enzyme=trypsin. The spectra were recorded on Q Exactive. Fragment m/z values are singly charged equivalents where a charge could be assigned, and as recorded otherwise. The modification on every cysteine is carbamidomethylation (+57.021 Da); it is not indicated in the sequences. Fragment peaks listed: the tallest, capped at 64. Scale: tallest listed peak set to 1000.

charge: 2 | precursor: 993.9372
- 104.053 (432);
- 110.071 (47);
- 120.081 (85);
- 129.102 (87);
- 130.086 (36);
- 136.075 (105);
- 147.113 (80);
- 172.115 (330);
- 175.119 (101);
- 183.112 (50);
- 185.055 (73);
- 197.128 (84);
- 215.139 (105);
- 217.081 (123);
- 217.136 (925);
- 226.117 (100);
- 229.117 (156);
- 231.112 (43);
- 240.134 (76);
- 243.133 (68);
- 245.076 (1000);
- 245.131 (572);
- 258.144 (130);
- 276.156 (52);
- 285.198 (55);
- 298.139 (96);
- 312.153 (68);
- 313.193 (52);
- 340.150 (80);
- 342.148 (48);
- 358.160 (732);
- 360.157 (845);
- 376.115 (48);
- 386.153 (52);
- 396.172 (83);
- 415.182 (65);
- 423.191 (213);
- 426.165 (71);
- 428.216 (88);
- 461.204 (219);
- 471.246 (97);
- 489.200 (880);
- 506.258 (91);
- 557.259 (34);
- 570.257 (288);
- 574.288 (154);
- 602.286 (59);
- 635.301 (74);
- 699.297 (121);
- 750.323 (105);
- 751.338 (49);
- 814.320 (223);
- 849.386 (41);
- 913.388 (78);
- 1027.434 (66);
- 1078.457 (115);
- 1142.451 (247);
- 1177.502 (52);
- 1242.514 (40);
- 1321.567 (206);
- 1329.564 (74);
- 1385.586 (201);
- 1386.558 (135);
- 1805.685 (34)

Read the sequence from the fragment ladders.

The 2+ precursor ion, m/z 993.9372, has neutral mass 1985.860 Da.

y series, C-terminal end first, starting from the mass of water plus a proton (19.018):
y1 147.113: +128.095 = K
y2 276.156: +129.043 = E
y3 423.191: +147.035 = M(+15.99)
y4 570.257: +147.066 = F
y5 699.297: +129.040 = E
y6 814.320: +115.023 = D
y7 913.388: +99.068 = V
y8 1027.434: +114.046 = N
y9 1142.451: +115.017 = D
y 1385.586: +243.135 = a gap (could be D + K, or R + S, in either order)
Delta (MH+ - last y): 601.28 = an unread stretch

The b series is read from the N-terminus and starts from a proton (1.007):
b2 245.131: +244.124 = a gap (could be F + P, or L/I + M, in either order)
b3 360.157: +115.026 = D
b4 489.200: +129.043 = E
b5 602.286: +113.086 = L/I

Result: [244.124 Da]DEL[243.135 Da]DNVDEFM(ox)EK, incomplete where a mass is shown. Mass does not tell L from I, so L stands for either.

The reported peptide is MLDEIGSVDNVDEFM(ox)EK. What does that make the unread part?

- ML: calculated 244.125, observed 244.124
- GSV: calculated 243.122, observed 243.135
The whole peptide comes to 1985.860 Da, against 1985.860 measured.

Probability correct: 0.99
Peak annotations:
| m/z | ion |
|---|---|
| 245.08 | internal DE |
| 217.14 | a2+ |
| 489.20 | b4+ |
| 360.16 | b3+ |
| 358.16 | internal LDE |
| 245.13 | b2+ |
| 104.05 | imm. M |
| 570.26 | y4+ |
| 1142.45 | y9+ |
| 814.32 | y6+ |
| 461.20 | a4+ |
| 423.19 | y3+ |
| 1385.59 | y12+ |
| 229.12 | internal LD |
| 574.29 | a5+ |
| 258.14 | y2-H2O+ |
| 217.08 | internal DE-CO |
| 699.30 | y5+ |
| 215.14 | internal EI-CO |
| 750.32 | y6-CH4SO+ |
| 471.25 | internal LDEI |
| 506.26 | y4-CH4SO+ |
| 129.10 | y1-H2O+ |
| 120.08 | imm. F |
| 147.11 | y1+ |
| 340.15 | internal LDE-H2O |
| 913.39 | y7+ |
| 635.30 | y5-CH4SO+ |
| 243.13 | internal EI |
| 1027.43 | y8+ |
| 415.18 | internal DEIG |
| 602.29 | b5+ |
| 276.16 | y2+ |
| 342.15 | b3-H2O+ |
| 130.09 | y1-NH3+ |